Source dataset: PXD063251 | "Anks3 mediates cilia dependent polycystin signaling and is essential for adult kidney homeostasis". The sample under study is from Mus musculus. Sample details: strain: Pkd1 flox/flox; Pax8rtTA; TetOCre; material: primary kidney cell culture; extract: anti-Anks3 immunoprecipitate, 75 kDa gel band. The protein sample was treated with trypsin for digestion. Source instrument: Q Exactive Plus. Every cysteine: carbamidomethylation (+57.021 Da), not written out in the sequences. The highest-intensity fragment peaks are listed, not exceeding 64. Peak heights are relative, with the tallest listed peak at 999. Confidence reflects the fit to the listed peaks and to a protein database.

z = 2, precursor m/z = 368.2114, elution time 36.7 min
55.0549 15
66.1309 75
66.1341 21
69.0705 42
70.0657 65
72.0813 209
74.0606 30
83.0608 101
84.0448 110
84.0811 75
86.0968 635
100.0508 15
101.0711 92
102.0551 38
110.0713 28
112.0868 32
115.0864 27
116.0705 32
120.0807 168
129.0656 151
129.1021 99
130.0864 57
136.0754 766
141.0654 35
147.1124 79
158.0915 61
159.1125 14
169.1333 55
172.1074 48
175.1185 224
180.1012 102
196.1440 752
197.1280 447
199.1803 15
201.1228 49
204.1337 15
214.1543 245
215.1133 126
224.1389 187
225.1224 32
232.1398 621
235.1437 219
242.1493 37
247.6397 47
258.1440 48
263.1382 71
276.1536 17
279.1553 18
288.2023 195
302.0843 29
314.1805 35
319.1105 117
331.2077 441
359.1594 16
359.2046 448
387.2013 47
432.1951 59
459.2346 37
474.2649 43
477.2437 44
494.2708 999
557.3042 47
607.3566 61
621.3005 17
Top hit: no peptide assigned
Measured neutral mass: 734.408 Da